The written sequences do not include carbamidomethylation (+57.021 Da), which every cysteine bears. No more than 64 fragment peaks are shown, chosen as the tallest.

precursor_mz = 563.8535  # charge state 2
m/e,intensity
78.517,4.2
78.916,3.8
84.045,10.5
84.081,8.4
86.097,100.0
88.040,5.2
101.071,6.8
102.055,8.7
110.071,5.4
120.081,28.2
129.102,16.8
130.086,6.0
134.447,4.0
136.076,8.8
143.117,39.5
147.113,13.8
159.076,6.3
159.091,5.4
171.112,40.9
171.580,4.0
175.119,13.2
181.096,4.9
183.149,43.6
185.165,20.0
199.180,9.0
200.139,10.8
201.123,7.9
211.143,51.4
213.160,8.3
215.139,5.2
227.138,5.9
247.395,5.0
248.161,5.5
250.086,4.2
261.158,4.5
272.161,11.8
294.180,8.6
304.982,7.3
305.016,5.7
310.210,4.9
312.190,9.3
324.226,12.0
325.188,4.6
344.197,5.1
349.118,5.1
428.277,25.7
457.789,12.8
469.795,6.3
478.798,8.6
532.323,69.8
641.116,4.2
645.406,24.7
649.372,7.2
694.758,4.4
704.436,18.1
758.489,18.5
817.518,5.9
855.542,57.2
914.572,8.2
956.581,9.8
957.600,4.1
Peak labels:
ion	m/z
y1	175.12
y4	532.32
y5	645.41
y6	758.49
y7	855.54
y7++	428.28
y8	956.58
y8++	478.80
b2	171.11
b3	272.16
y8-H2O++	469.80
a2	143.12
PL-CO internal	183.15
PL internal	211.14
IT internal	215.14
IF internal	261.16
ITP-H2O internal	294.18
ITP internal	312.19
PLL internal	324.23
immonium L/I	86.10
immonium F	120.08
What it could be:
1. GITPLLPIFR 0.99
Mods: none
Formula: C55H91N13O12
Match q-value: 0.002
Order not shown by the fragments: G1-I2, P7-F9

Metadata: The protease here was trypsin. Instrument used: Q Exactive HF-X. Fragmentation used: HCD.